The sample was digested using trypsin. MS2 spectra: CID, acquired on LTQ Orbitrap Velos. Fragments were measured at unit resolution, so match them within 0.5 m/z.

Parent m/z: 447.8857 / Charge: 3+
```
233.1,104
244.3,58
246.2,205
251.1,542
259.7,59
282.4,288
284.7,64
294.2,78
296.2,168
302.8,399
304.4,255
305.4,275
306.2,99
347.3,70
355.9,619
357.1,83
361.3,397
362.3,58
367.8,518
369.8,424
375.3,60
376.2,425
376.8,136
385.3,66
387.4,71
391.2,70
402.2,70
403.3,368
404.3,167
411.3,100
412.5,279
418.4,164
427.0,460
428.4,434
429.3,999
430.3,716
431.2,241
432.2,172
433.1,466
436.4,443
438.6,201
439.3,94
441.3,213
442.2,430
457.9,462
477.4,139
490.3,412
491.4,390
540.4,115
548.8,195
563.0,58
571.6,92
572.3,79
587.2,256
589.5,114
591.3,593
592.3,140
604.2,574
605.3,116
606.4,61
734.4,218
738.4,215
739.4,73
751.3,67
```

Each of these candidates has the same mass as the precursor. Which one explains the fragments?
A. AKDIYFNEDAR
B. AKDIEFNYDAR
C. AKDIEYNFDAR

A, that is, AKDIYFNEDAR. Number of matched b and y ions: 17 for A, 7 for B and 7 for C.

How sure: high
Fragment matches: y_2 = 246.2 | b_5^2+ = 296.2 | y_5^2+ = 302.8 | y_3 = 361.3 | y_3 M+1 = 362.3 | b_6^2+ = 369.8 | y_6^2+ = 376.2 | b_4-NH3 = 411.3 | b_7^2+ = 427.0 | b_4 = 428.4 | parent-H2O^3+ = 442.2 | y_7^2+ = 457.9 | y_4 = 490.3 | b_9^2+ = 548.8 | b_5 = 591.3 | b_5 M+1 = 592.3 | y_5 = 604.2 | y_5 M+1 = 605.3 | b_6 = 738.4 | b_6 M+1 = 739.4 | y_6 = 751.3